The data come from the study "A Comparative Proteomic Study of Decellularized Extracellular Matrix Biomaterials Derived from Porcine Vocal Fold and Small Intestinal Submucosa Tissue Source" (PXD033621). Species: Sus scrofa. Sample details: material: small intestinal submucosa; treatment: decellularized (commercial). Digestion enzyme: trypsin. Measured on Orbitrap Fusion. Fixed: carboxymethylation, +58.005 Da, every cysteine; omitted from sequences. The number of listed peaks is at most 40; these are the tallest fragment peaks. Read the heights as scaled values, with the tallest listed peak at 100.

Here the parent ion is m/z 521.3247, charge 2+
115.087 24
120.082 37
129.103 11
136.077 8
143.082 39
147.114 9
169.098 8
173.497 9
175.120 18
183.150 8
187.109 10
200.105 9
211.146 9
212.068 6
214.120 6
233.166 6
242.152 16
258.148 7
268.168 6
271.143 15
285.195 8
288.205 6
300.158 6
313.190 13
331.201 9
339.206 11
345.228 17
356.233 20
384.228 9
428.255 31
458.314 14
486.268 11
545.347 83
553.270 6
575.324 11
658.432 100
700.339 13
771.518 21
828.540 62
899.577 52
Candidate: AAAGLLSIGLR
Match probability: 0.99
Modifications: none
Precursor mass error: +0.6 ppm
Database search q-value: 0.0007
Observed mass: 1040.635 Da
Order not fixed by the main ion series: none
Interpreted peaks: 115.087 a2, 143.082 b2, 175.120 y1, 200.105 int AAG, 214.120 b3, 242.152 int AGL, 258.148 int SIG, 271.143 b4, 288.205 y2, 313.190 int AAGL, 345.228 y3, 356.233 a5, 384.228 b5, 458.314 y4, 545.347 y5, 658.432 y6, 771.518 y7, 828.540 y8, 899.577 y9